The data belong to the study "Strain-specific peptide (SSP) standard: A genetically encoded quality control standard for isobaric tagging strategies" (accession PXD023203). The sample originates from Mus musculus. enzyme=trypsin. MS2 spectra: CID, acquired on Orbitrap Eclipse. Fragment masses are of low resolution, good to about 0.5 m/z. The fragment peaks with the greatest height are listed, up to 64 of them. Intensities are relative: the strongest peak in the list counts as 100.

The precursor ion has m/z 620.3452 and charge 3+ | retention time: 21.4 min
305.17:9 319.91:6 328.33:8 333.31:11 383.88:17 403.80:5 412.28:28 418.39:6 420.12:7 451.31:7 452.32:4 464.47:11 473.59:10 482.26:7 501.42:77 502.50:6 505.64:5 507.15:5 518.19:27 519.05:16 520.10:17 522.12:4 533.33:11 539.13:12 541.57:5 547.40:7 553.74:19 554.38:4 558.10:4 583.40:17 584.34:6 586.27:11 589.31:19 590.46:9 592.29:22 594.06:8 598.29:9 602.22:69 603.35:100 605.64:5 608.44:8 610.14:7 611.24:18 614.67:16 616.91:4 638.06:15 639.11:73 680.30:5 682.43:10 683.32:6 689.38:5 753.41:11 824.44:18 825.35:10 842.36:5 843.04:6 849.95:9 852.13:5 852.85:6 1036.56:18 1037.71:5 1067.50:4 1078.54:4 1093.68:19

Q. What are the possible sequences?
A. [TMTpro]-PVHQGPDAAVTGHIR
Probability correct: 0.99
Not ruled out: nothing close

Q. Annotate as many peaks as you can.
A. b4^2 at 383.88 | b5^2 at 412.28 | y4 at 482.26 | b2 at 501.42 | b2 13C at 502.50 | b7^2 at 518.19 | y11^2 at 547.40 | b8^2 at 553.74 | y5 at 583.40 | y5 13C at 584.34 | b9^2 at 589.31 | y12^2 at 611.24 | parent-18^3 at 614.67 | b10^2 at 639.11 | y6 at 682.43 | b11^2 at 689.38 | y7 at 753.41 | y8 at 824.44 | y8 13C at 825.35 | b14^2 at 843.04 | y10 at 1036.56 | y10 13C at 1037.71 | y11 at 1093.68

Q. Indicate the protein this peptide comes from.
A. Coatomer subunit beta (Copb1, Q9JIF7), residues 914 to 928.